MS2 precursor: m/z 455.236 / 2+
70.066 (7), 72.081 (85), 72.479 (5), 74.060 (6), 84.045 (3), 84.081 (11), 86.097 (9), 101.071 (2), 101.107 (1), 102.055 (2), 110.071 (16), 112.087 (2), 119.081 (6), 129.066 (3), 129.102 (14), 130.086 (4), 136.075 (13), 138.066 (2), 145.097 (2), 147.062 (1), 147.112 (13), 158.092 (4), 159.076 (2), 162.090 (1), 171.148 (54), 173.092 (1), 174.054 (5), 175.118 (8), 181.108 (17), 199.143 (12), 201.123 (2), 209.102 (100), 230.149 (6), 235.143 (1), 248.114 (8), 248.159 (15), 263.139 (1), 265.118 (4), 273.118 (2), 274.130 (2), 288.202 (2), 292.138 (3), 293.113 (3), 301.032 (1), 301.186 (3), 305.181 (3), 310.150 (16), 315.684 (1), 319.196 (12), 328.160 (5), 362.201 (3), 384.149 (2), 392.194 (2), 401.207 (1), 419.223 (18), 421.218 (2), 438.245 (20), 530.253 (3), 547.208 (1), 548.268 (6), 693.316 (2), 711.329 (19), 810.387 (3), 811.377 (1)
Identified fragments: 72.081: immonium V; 74.060: immonium T; 84.045: immonium E-H2O; 84.081: immonium K-NH3; 101.107: immonium K; 102.055: immonium E; 129.102: y1-H2O+; 130.086: y1-NH3+; 136.075: immonium Y; 147.112: y1+; 159.076: GT internal; 171.148: a2+; 173.092: y4-NH3++; 199.143: b2+; 230.149: y2-H2O+; 235.143: VY-CO internal; 248.159: y2+; 263.139: VY internal; 265.118: YE-CO internal; 273.118: GGGT internal; 293.113: YE internal; 305.181: y3+; 362.201: b3+; 401.207: y5-H2O+; 419.223: y5+; 530.253: b5-H2O+; 548.268: b5+; 693.316: y7-H2O+; 711.329: y7+; 810.387: y8+
Leading candidate: VVYEGGGTK - 0.99
Calculated monoisotopic mass: 908.4603 Da
Backbone bonds with an ion: 8 of 8
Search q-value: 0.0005
Precursor neutral mass: 908.457 Da

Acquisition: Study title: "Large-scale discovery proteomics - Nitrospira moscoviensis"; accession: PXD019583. Sample: Nitrospira moscoviensis. Digestion: trypsin. Tandem mass spectra were obtained on Q Exactive.